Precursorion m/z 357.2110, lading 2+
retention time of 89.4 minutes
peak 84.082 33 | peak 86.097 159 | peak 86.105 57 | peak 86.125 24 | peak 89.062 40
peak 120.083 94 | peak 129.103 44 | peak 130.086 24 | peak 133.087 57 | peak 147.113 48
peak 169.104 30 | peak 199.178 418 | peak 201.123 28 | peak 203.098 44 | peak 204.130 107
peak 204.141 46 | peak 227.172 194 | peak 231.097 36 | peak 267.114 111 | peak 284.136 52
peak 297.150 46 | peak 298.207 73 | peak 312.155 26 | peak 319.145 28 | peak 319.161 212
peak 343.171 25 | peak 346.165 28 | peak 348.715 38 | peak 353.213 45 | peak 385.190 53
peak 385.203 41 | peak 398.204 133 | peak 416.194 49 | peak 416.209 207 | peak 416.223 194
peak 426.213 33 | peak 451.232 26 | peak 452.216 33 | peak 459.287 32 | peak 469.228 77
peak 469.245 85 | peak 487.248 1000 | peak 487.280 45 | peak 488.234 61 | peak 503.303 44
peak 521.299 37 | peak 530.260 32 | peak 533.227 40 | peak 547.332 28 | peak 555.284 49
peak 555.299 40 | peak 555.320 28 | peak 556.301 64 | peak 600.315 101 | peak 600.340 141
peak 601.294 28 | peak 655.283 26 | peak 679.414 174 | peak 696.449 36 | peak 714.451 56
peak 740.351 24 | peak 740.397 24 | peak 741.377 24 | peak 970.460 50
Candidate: IIAPN(deam)GK
Certainty: 0.99
Next best: nothing close
Modified residues: deamidation on N5; Molecular formula: C32H56N8O10; Precursor error: -6.3 ppm; Neutral mass: 712.407 Da; Residues the ladder does not order: none
Interpreted peaks: imm L/I at 86.10, y1-NH3+ at 130.09, y1+ at 147.11, a2+ at 199.18, y2+ at 204.13, b2+ at 227.17, b3+ at 298.21, y3+ at 319.16, y4+ at 416.21, y5+ at 487.25, y6+ at 600.34

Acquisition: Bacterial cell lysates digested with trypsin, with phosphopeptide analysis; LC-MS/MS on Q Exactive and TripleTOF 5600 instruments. Experimental condition: organism: Helicobacter pylori. Proteins were cut into peptides with trypsin.